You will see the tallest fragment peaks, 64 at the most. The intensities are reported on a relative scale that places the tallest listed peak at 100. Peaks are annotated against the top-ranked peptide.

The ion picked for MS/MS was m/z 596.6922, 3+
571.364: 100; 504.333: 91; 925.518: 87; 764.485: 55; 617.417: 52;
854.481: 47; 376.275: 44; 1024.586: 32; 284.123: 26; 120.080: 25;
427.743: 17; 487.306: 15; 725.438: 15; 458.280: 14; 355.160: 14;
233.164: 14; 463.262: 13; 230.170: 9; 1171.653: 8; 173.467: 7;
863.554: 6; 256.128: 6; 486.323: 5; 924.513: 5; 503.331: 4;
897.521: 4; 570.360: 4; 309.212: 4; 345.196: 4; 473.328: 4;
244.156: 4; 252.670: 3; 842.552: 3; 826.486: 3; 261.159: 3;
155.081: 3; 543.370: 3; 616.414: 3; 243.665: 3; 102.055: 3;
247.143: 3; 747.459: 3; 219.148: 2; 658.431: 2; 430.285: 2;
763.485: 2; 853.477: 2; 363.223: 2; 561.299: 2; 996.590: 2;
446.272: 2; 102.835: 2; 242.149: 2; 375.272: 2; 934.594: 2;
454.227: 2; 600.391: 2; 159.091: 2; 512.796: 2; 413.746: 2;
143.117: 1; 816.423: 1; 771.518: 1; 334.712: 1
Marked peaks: 376.275 [y1 +K(+229.16)], 504.333 [y2 +Q], 252.670 [y2 2+], 617.417 [y3 +I], 309.212 [y3 2+], 764.485 [y4 +F], 863.554 [y5 +V], 934.594 [y6 +A], 345.196 [b1 +(+229.16)-D], 458.280 [b2 +I], 571.364 [b3 +L], 725.438 [b5 +PG], 854.481 [b6 +E], 925.518 [b7 +A], 1024.586 [b8 +V], 1171.653 [b9 +F], 486.323 [y2-H2O], 487.306 [y2-NH3], 244.156 [y2-NH3 2+], 600.391 [y3-NH3], 747.459 [y4-NH3], 430.285 [a2], 543.370 [a3], 826.486 [a6], 897.521 [a7], 996.590 [a8], 155.081 [int PG], 219.148 [int VF-CO], 233.164 [int FI-CO], 242.149 [int IQ], 247.143 [int VF], 261.159 [int FI], 284.123 [int PGE], 355.160 [int PGEA], 454.227 [int PGEAV], 102.055 [E immonium], 120.080 [F immonium], 230.170 [whole tag]
Proposed peptide: (+229.16)-DILPGEAVFIQK(+229.16)
Confidence: confident, 99%
Modified residues: a TMT 6/10/11-plex tag on the N-terminus and a TMT 6/10/11-plex tag on K12 | Molecular formula: C78[13C]8H140N16[15N]2O22 | Mass error: -2.8 ppm | Share of listed intensity explained: 88% | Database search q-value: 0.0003 | Order not shown by the fragments: P4-G5

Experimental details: The biological source of the sample is Thermochaetoides thermophila. The sample: strain: CGMCC 3.17990; material: mycelium; medium: CCM medium; time: 3 days growth; temperature: 30, 50 and 55 °C mixed in one TMT set; fraction: 6. Peptides were produced with trypsin as the protease. Mass spectrometer: Q Exactive Plus. Fragmentation method: HCD.